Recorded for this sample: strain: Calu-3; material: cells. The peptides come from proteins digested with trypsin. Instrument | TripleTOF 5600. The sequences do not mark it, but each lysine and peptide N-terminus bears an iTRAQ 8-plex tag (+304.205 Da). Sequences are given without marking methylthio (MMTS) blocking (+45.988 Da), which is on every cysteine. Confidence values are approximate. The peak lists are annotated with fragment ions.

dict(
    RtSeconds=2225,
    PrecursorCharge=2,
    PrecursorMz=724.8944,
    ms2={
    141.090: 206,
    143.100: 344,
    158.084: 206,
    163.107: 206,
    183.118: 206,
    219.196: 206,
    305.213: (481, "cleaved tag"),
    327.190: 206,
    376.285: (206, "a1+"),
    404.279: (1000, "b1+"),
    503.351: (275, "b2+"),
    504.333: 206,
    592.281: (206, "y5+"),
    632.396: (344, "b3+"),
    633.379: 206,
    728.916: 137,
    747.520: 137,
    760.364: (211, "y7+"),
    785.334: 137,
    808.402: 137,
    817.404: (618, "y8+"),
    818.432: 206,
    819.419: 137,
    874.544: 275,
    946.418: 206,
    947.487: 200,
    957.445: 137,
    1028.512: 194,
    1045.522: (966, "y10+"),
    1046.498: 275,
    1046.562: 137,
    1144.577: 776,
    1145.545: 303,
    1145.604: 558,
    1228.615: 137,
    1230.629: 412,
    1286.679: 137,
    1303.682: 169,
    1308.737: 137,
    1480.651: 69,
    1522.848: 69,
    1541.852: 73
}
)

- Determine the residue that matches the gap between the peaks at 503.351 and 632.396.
  The residue mass of glutamate (E) is 129.043, which matches the gap of 129.045.

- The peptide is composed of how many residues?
  11 amino acid residues.

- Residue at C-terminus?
  R = arginine.

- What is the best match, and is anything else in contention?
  {"VVEGPAQAMSR": 0.98}